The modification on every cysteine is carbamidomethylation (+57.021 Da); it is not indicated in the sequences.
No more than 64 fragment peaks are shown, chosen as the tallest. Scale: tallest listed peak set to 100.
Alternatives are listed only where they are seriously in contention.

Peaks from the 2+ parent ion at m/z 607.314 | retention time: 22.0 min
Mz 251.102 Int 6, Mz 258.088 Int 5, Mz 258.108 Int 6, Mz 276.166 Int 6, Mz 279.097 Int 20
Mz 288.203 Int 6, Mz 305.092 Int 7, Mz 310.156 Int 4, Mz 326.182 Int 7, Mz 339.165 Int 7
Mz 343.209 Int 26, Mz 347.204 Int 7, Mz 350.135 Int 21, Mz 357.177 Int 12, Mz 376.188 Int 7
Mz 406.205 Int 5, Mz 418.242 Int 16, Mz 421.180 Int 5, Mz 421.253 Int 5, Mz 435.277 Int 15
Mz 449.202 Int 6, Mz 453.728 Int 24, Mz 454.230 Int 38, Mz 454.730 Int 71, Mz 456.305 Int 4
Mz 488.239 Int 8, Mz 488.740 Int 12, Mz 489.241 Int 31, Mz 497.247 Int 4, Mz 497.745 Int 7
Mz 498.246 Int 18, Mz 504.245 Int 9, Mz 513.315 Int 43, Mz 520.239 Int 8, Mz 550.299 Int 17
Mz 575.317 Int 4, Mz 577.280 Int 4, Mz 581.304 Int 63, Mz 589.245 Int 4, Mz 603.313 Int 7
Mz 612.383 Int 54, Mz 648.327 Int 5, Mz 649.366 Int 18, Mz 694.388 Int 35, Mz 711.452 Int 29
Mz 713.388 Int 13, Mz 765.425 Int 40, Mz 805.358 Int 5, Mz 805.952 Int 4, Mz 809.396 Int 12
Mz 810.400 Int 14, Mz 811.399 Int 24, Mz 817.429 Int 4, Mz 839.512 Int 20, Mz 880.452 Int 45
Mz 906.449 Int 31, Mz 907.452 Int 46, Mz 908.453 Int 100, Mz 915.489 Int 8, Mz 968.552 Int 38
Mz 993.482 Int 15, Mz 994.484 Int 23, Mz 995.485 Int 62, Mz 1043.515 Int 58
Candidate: AVYDAIYAATR
Reliability: 0.99
Formula: C55H84N14O17; Matched intensity: 24%; Protein match: SNF2/helicase domain protein (MXAN_2258, Q1DA44); Residues: 789-799; Organism: Myxococcus xanthus; Neutral mass: 1212.613 Da
Peak assignments:
| m/z | ion |
|---|---|
| 581.30 | y5 |
| 1043.52 | y9 |
| 880.45 | y8 |
| 765.43 | y7 |
| 694.39 | y6 |
| 350.14 | internal YDA |
| 418.24 | y4 |
| 520.24 | b5 |
| 347.20 | y3 |
| 276.17 | y2 |
| 449.20 | b4 |
Further peaks fit a co-eluting peptide: FVEQVVGIPAR, charge 2, m/z 607.85; its peaks: y3 343.21, b3 376.19, b4 504.25, y5 513.32, b5 603.31, y6 612.38, y7 711.45, y8 839.51, y9 968.55

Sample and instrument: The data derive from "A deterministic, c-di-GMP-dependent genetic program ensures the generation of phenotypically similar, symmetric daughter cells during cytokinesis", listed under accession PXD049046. The biological material was derived from Myxococcus xanthus. Sample conditions: material: cells; treatment: biotin 100 µM and cephalexin 35 µg/ml; time: 4 h; medium: 1% CTT liquid medium; extract: streptavidin enrichment of biotinylated proteins, on-bead tryptic digest. Protease for the digest: trypsin. The peptide ions were fragmented by HCD; the mass spectrometer was Orbitrap Exploris 480.